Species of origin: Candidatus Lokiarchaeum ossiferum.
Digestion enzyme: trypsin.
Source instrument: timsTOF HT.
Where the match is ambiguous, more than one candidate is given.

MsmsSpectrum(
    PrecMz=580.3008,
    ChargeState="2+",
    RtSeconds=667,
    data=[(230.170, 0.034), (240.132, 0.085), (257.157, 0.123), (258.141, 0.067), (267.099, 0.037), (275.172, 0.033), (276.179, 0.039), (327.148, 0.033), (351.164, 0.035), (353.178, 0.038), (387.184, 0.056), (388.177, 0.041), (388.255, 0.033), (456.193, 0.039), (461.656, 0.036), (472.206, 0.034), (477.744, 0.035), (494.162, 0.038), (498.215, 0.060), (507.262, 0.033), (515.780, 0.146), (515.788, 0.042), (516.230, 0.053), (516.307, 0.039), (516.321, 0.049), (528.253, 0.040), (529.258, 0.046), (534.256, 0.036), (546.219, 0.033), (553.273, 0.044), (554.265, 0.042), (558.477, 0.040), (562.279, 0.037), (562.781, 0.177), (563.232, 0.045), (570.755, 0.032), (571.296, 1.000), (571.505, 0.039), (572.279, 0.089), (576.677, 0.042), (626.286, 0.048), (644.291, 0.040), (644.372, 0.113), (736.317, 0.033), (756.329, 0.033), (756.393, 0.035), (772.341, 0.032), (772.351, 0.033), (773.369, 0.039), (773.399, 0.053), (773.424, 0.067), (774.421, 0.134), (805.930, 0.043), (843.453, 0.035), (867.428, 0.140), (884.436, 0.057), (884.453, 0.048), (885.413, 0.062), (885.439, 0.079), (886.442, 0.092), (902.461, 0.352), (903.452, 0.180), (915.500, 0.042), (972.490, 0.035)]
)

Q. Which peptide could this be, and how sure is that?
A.
1) EKEEQQIQK [very strong]

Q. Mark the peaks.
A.
* 240.132 = b2-H2O
* 258.141 = b2
* 275.172 = y2
* 387.184 = b3
* 388.255 = y3
* 498.215 = b4-H2O
* 507.262 = y8-NH3 2+
* 515.780 = y8 2+
* 516.230 = b4
* 516.321 = y4
* 571.296 = parent-H2O 2+
* 626.286 = b5-H2O
* 644.291 = b5
* 644.372 = y5
* 756.393 = y6-NH3
* 772.351 = b6
* 773.424 = y6
* 867.428 = b7-H2O
* 884.453 = y7-H2O
* 885.439 = b7
* 902.461 = y7